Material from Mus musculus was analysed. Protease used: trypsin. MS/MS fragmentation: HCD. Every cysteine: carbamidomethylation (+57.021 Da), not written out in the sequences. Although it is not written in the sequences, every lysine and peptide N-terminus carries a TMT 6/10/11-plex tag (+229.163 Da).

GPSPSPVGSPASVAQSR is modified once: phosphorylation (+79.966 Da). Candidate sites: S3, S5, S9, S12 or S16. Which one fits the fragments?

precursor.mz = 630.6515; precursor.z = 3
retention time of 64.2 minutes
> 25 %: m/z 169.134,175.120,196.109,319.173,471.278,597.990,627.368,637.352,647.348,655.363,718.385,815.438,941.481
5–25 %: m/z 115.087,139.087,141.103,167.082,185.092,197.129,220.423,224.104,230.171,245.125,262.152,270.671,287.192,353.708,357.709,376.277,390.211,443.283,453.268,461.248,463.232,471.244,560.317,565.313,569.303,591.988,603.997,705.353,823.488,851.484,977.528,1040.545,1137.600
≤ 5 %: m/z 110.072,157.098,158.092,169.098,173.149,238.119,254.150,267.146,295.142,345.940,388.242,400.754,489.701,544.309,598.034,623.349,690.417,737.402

Ion(s) y6 at 647.348, y7 at 718.385 and y8 at 815.438: match for S9, no match for S12. The fragment evidence, b5 at 655.363 and b7 at 851.484, agrees with S9 but not with S5. Compatible with b3 at 471.278, b5 at 655.363 and b7 at 851.484: S9. Not compatible: S3. The site turns out to be S9: GPSPSPVGS[+79.9663]PASVAQSR.

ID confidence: very strong
Peak identities: 141.103 -> int PA-28, 157.098 -> int VG, 158.092 -> y1-17, 167.082 -> int PS-18, 169.098 -> int PA, 169.134 -> int PV-28, 175.120 -> y1, 185.092 -> int PS, 197.129 -> int PV, 230.171 -> tag ion, 245.125 -> y2-17, 254.150 -> int PVG, 262.152 -> y2, 287.192 -> b1, 390.211 -> y3, 443.283 -> a3, 453.268 -> b3-18, 461.248 -> y4, 471.244 -> y10-98^2, 471.278 -> b3, 560.317 -> y5, 569.303 -> y12-98^2, 597.990 -> prec-98^3, 627.368 -> a5, 637.352 -> b5-18, 647.348 -> y6, 655.363 -> b5, 718.385 -> y7, 815.438 -> y8, 823.488 -> a7, 851.484 -> b7, 941.481 -> y10-98, 977.528 -> b9-98, 1040.545 -> y11-98, 1137.600 -> y12-98